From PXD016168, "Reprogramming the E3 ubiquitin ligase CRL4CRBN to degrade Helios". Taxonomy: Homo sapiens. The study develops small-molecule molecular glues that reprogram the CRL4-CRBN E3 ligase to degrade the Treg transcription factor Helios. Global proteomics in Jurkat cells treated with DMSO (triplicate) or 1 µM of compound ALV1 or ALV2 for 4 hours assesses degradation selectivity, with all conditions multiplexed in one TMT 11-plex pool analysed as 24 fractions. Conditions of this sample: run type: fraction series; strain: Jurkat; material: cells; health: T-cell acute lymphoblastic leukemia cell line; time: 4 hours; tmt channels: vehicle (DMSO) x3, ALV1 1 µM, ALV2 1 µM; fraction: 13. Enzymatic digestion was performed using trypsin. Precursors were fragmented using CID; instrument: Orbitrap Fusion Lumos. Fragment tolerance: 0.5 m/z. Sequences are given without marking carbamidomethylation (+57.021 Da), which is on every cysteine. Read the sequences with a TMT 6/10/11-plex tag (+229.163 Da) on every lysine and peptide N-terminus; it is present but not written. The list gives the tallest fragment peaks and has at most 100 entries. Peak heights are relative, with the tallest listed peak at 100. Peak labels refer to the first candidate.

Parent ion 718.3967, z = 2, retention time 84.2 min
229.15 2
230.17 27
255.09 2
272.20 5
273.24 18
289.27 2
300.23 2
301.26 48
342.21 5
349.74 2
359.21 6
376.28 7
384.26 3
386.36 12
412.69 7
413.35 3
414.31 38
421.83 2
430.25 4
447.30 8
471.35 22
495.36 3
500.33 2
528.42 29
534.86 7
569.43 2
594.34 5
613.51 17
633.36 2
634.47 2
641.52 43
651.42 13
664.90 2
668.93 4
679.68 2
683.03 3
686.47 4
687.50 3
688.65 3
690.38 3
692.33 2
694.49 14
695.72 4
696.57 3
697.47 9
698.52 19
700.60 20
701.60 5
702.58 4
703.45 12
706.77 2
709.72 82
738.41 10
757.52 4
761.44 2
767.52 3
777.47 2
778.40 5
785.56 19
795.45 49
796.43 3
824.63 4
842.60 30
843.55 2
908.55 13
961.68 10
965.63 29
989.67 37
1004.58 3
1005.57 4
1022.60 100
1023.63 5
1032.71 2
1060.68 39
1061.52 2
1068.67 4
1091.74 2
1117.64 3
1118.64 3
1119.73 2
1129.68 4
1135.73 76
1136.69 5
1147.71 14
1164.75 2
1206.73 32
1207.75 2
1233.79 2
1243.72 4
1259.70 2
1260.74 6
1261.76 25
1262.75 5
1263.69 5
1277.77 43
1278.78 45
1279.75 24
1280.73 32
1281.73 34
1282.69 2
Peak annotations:
272.20 y2-17
273.24 a1
289.27 y2
301.26 b1
359.21 y3-17
376.28 y3
386.36 a2
414.31 b2
430.25 y4-17
447.30 y4
471.35 b3
528.42 b4
594.34 y5
613.51 a5
633.36 y6-18
634.47 y6-17
641.52 b5
651.42 y6
698.52 b6
709.72 p-18^2
738.41 y7
757.52 a7
767.52 b7-18
777.47 y8-18
778.40 y8-17
785.56 b7
795.45 y8
796.43 y8 isotope
824.63 b8-18
842.60 b8
843.55 b8 isotope
908.55 y9
961.68 a9
965.63 y10
989.67 b9
1004.58 y11-18
1005.57 y11-17
1022.60 y11
1023.63 y11 isotope
1032.71 a10
1060.68 b10
1061.52 b10 isotope
1117.64 y12-18
1118.64 y12-17
1129.68 b11-18
1135.73 y12
1136.69 y12 isotope
1147.71 b11
1243.72 b12-18
1261.76 b12
1262.75 b12 isotope
ID: ALGGLGSGFASNR (almost certain)
Chemical formula: C59[13C]4H103N18[15N]O19
Monoisotopic mass: 1434.7782 Da
Bonds covered: 12 of 12
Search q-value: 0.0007
Protein match: Multifunctional protein CAD (CAD, P27708)
Measured neutral mass: 1434.779 Da
Specificity: one end was not made by the enzyme
Order not fixed by the main ion series: none